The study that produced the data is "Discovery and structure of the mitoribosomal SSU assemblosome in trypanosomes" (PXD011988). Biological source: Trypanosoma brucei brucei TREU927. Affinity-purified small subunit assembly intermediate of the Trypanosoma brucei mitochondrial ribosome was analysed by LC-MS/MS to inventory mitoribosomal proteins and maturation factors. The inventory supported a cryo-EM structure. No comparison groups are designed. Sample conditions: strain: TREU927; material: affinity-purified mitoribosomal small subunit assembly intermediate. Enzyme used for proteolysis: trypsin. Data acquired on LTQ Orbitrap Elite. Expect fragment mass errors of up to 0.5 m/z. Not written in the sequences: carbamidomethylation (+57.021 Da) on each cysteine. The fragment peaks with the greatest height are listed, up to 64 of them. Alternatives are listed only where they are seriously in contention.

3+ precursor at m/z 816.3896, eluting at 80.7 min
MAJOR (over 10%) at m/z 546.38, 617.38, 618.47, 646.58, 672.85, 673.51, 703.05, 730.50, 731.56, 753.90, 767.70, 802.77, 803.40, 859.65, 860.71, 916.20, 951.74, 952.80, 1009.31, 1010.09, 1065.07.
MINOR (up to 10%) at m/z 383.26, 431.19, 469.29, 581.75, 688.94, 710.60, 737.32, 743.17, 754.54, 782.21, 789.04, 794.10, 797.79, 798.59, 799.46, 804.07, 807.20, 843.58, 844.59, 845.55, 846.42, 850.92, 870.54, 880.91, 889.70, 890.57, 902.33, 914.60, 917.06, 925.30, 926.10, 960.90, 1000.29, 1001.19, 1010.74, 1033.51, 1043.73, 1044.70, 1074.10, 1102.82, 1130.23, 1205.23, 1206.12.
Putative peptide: GMLEPAAPLDEEIEAILAYHAR, carrying a calcium ion in place of two protons (+37.947 Da) at an undetermined site (prob. 90%)
Protein match: Uncharacterized protein (Tb11.01.6620, Q381T7) | Residues: 426-447 | Precursor neutral mass: 2446.147 Da
Interpreted peaks: 383.26 y3, 546.38 y4, 617.38 y5, 730.50 y6, 843.58 y7, 914.60 y8, 1043.73 y9, 889.70 y15^2+, 1009.31 y18^2+, 1130.23 y20^2+, 753.90 y20^3+, 431.19 b4, 1033.51 b10, 646.58 b12^2+, 703.05 b13^2+, 767.70 b14^2+, 802.77 b15^2+, 859.65 b16^2+, 1000.29 y18-H2O^2+, 916.20 b17^2+ or y16-H2O^2+, 951.74 b18^2+ or y17-H2O^2+, 618.47 y5 iso1, 731.56 y6 iso1, 844.59 y7 iso1, 1044.70 y9 iso1